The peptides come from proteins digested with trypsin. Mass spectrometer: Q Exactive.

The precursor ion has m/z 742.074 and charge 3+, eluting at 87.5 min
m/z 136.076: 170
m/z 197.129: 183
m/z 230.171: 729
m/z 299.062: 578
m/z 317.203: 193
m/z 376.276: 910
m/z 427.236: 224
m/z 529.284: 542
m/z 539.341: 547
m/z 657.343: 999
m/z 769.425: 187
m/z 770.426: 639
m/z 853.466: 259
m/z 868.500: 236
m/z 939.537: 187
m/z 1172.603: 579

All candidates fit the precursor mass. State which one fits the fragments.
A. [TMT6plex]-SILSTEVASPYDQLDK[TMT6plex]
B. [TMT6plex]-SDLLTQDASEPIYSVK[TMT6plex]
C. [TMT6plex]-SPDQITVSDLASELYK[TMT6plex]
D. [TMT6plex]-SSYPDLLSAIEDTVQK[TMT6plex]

(C)

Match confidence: 0.99
Labelled peaks: b4 at 657.343; y1 at 376.276; tag ion at 230.171; b5 at 770.426; b9 at 1172.603; y2 at 539.341; b3 at 529.284; b6-H2O at 853.466; y5 at 868.500; b1 at 317.203; y6 at 939.537; immonium Y at 136.076